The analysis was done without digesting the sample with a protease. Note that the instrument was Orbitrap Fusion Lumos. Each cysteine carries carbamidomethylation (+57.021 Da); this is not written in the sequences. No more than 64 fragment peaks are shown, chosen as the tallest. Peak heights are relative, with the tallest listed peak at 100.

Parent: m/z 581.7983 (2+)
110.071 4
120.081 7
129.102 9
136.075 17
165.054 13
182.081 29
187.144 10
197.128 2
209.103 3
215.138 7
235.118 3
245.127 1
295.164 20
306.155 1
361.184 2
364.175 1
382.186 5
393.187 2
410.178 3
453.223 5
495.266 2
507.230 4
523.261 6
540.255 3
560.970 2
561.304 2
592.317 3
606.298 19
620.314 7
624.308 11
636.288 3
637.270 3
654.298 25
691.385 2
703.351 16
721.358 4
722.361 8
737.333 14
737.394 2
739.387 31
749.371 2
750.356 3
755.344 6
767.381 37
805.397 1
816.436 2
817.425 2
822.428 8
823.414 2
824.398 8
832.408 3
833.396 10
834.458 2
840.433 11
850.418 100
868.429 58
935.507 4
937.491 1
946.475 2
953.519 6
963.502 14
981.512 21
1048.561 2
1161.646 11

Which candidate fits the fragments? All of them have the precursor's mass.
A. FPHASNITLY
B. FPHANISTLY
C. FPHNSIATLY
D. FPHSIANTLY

A (FPHASNITLY).

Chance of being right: 99%
Identified fragments: 182.081 y1, 295.164 y2, 245.127 b2, 382.186 b3, 453.223 b4, 540.255 b5, 654.298 b6, 767.381 b7, 868.429 b8, 981.512 b9, 364.175 b3-H2O, 636.288 b6-H2O, 637.270 b6-NH3, 749.371 b7-H2O, 750.356 b7-NH3, 850.418 b8-H2O, 963.502 b9-H2O, 739.387 a7, 840.433 a8, 953.519 a9, 187.144 int(IT-CO), 197.128 int(IT-H2O), 209.103 int(HA), 215.138 int(IT), 235.118 int(PH), 306.155 int(PHA), 393.187 int(PHAS), 410.178 int(HASN), 507.230 int(PHASN), 620.314 int(PHASNI), 110.071 immonium H, 120.081 immonium F, 136.075 immonium Y